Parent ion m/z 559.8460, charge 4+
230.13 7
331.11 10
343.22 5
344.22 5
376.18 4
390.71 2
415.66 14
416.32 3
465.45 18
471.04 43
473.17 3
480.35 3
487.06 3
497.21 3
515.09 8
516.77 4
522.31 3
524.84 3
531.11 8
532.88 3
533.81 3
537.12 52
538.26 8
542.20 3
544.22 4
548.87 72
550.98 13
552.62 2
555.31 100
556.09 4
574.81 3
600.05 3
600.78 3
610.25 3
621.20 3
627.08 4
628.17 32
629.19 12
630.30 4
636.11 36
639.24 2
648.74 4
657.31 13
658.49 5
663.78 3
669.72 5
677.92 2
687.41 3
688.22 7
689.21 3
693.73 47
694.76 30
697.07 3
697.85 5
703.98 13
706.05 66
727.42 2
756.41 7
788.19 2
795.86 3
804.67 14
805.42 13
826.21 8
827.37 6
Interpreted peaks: [(376.18, "y(1)"), (415.66, "y(3)++"), (657.31, "y(7)++"), (706.05, "y(8)++"), (471.04, "y(8)+++"), (804.67, "y(10)++"), (537.12, "y(10)+++"), (636.11, "y(13)+++"), (331.11, "b(1)"), (515.09, "b(3)"), (628.17, "b(4)"), (826.21, "b(6)"), (703.98, "b(11)++"), (610.25, "b(4)-H2O"), (555.31, "parent-H2O++++"), (629.19, "b(4) M+1")]
Top candidate: [TMT6plex]-TPSLPTPPTREPK[TMT6plex]K[TMT6plex]
Confidence: firm, 99%
PTMs: a TMT 6/10/11-plex tag on the N-terminus, a TMT 6/10/11-plex tag on K13 and a TMT 6/10/11-plex tag on K14
Elemental formula: C93[13C]12H177N22[15N]3O27
Share of listed intensity explained: 55%
Bonds covered: 7 of 13
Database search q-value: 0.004
Protein match: Microtubule-associated protein tau (Mapt, P10637)
Measured neutral mass: 2235.355 Da
Order taken from the database: P2-S3, P5-T6, P8-E11, P12-K13

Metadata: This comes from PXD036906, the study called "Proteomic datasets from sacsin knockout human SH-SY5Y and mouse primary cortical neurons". Sample organism: Mus musculus. The peptides come from proteins digested with trypsin. Ion dissociation was performed by CID. Low-resolution MS/MS; allow 0.5 m/z on fragment masses.